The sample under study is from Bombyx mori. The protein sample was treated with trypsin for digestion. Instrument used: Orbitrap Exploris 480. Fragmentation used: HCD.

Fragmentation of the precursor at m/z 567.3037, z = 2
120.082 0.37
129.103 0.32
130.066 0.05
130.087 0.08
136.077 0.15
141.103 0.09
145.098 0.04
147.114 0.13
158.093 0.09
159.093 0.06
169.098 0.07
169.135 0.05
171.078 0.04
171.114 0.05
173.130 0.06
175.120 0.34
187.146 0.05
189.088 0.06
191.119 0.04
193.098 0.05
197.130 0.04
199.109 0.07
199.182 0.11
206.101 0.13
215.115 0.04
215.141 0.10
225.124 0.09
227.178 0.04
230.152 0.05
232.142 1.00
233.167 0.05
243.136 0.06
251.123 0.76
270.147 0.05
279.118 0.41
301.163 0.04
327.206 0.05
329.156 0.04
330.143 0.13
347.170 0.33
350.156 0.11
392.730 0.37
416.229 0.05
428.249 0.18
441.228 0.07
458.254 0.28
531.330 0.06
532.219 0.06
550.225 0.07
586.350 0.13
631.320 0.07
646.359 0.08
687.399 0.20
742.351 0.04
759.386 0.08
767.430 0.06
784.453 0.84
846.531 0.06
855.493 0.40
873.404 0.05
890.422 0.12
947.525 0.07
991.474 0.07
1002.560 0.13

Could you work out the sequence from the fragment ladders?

Precursor m/z 567.3037 at 2+ works out to 1132.593 Da neutral mass.

y series, reading in from the C-terminus, initial value water plus a proton (19.018):
y1 175.120: +156.102 = R
y3 458.254: +283.134 = a gap that fits P + W (order open)
y4 586.350: +128.096 = K
y5 687.399: +101.049 = T
y6 784.453: +97.054 = P
y7 855.493: +71.040 = A
y8 1002.560: +147.067 = F
MH+ - last y ion: 131.04 = M

In the b series, reading runs from the N-terminus and begins at a proton (1.007):
b2 279.118: +278.111 = a gap that fits F + M (order open)
b3 350.156: +71.038 = A

Partial sequence: MFAPTK[283.134 Da]R.

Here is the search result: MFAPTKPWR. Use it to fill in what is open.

283.134 = PW (calculated 283.132)
The peptide's calculated mass is 1132.585 Da.

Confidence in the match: secure
Peak annotations: y1 = 175.120, y3 = 458.254, y4 = 586.350, y5 = 687.399, y6 = 784.453, y6 2+ = 392.730, y7 = 855.493, y7 2+ = 428.249, y8 = 1002.560, b2 = 279.118, b3 = 350.156, y1-NH3 = 158.093, y3-NH3 = 441.228, y6-NH3 = 767.430, a2 = 251.123, internal-AP-CO = 141.103, internal-AP = 169.098, internal-PT-CO = 171.114, internal-PT = 199.109, internal-TK = 230.152, internal-APT = 270.147, internal-PTK = 327.206, immonium F = 120.082, immonium W = 159.093